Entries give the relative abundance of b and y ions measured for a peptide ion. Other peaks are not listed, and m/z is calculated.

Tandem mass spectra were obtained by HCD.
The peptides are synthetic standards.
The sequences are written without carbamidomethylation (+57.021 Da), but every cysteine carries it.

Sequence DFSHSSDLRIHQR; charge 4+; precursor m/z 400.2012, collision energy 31
175.119:0.29 [y1+]
220.622:0.02 [y3++]
244.100:0.01 [b4++]
263.103:0.02 [b2+]
274.840:0.40 [y6+++]
303.178:0.09 [y2+]
355.214:0.04 [y5++]
371.204:0.02 [y9+++]
411.756:1.00 [y6++]
416.890:0.18 [y10+++]
440.236:0.13 [y3+]
445.901:0.15 [y11+++]
469.270:0.13 [y7++]
494.924:0.02 [y12+++]
512.786:0.12 [y8++]
553.320:0.07 [y4+]
556.302:0.62 [y9++]
624.831:0.06 [y10++]
661.258:0.02 [b6+]
668.347:0.03 [y11++]

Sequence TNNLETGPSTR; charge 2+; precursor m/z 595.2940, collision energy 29
175.119:0.04 [y1+]
216.098:0.54 [b2+]
276.167:0.02 [y2+]
330.141:0.36 [b3+]
363.199:0.01 [y3+]
443.225:0.14 [b4+]
460.251:0.21 [y4+]
517.273:0.45 [y5+]
572.267:0.05 [b5+]
618.321:0.81 [y6+]
673.315:0.01 [b6+]
730.337:0.04 [b7+]
747.363:1.00 [y7+]
860.447:0.34 [y8+]
974.490:0.45 [y9+]

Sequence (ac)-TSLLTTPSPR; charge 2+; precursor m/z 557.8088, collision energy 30
175.119:0.02 [y1+]
231.098:0.04 [b2+]
272.172:0.03 [y2+]
344.182:0.61 [b3+]
359.204:0.02 [y3+]
456.257:0.49 [y4+]
457.266:0.29 [b4+]
557.304:0.47 [y5+]
558.313:0.35 [b5+]
658.352:1.00 [y6+]
659.361:0.26 [b6+]
771.436:0.50 [y7+]
884.520:0.03 [y8+]
971.552:0.01 [y9+]

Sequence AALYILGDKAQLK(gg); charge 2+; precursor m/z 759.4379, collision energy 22
256.166:0.15 [b3+]
261.156:0.47 [y1+]
374.240:0.29 [y2+]
419.229:0.33 [b4+]
502.298:0.06 [y3+]
532.313:0.45 [b5+]
573.336:0.07 [y4+]
631.859:0.24 [y10++]
645.397:0.34 [b6+]
688.401:0.16 [y11++]
701.430:0.07 [y5+]
702.419:0.43 [b7+]
816.457:0.13 [y6+]
817.445:0.09 [b8+]
873.479:1.00 [y7+]
945.540:0.05 [b9+]
986.563:0.76 [y8+]
1016.578:0.13 [b10+]
1099.647:0.37 [y9+]
1144.636:0.35 [b11+]
1257.720:0.40 [b12+]
1262.710:0.11 [y10+]

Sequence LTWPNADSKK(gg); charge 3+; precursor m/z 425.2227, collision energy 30
215.139:0.40 [b2+]
261.156:0.36 [y1+]
389.251:0.21 [y2+]
437.225:1.00 [y7++]
476.283:0.56 [y3+]
530.265:0.16 [y8++]
591.310:0.52 [y4+]
612.314:0.07 [b5+]
662.347:0.52 [y5+]
776.390:0.48 [y6+]
873.442:0.78 [y7+]

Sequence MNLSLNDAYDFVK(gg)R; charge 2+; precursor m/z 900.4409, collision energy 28
175.119:0.16 [y1+]
246.091:0.76 [b2+]
359.175:0.35 [b3+]
417.257:0.20 [y2+]
446.207:0.20 [b4+]
516.325:0.12 [y3+]
559.291:0.07 [b5+]
621.299:0.03 [y9++]
663.394:0.25 [y4+]
673.334:0.06 [b6+]
677.841:0.06 [y10++]
721.357:0.14 [y11++]
777.899:0.23 [y12++]
778.421:0.49 [y5+]
788.361:0.08 [b7+]
834.921:0.08 [y13++]
859.398:0.05 [b8+]
941.484:0.47 [y6+]
1012.521:0.42 [y7+]
1022.461:0.03 [b9+]
1127.548:0.46 [y8+]
1137.488:0.02 [b10+]
1241.591:1.00 [y9+]
1354.675:0.40 [y10+]
1383.625:0.01 [b12+]
1441.707:0.54 [y11+]
1554.791:0.09 [y12+]
1625.763:0.02 [b13+]
1668.834:0.01 [y13+]

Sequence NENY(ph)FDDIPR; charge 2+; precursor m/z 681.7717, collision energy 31
175.119:0.20 [y1+]
244.093:0.31 [b2+]
272.172:1.00 [y2+]
358.136:0.08 [b3+]
385.256:0.51 [y3+]
500.283:0.32 [y4+]
560.229:0.07 [y8++]
601.165:0.12 [b4+]
615.310:0.39 [y5+]
762.378:0.66 [y6+]
978.288:0.02 [b7+]
1005.408:0.37 [y7+]
1119.451:0.60 [y8+]

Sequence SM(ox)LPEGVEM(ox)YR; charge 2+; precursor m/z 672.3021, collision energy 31
175.119:0.02 [y1+]
235.075:1.00 [b2+]
338.182:0.02 [y2+]
348.159:0.21 [b3+]
485.218:0.03 [y3+]
498.726:0.31 [y8++]
555.268:0.09 [y9++]
614.260:0.07 [y4+]
713.329:0.02 [y5+]
770.350:0.15 [y6+]
899.393:0.10 [y7+]
996.445:0.86 [y8+]
1109.530:0.13 [y9+]